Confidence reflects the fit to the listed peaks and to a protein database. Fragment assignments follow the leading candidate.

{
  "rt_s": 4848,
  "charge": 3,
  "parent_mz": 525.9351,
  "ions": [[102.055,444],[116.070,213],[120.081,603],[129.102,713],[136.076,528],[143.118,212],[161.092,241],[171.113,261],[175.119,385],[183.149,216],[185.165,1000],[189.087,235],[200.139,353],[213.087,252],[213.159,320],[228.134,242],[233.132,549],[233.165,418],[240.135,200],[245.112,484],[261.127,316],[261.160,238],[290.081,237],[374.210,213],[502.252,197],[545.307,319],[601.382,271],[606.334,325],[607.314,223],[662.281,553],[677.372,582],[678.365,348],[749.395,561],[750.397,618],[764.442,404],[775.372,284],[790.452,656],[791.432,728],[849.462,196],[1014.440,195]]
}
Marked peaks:
m/z 102.055: E immonium
m/z 161.092: a_2
m/z 189.087: b_2
m/z 245.112: y_2
m/z 502.252: y_4
m/z 662.281: y_5
m/z 775.372: y_6
Leading candidate: STLGVLTELC[+57.0215]EKPE
Match confidence: strong, 90%
Not ruled out: none found
Mods: carbamidomethylation on C10; Elemental formula: C67H114N16O25S; Mass error: -1.7 ppm; Explained intensity: 16%; Bond coverage: 5 of 13; Protein match: Methylmalonyl-CoA epimerase (mce, A0AB37MDU6); Location: 123-136; Taxon: Bacteroides intestinalis

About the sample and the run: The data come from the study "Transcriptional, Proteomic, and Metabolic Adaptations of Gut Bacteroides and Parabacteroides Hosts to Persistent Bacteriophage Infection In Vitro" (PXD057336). Enzyme: trypsin. Mass spectrometer: Orbitrap Exploris 480. Fragmentation method: HCD.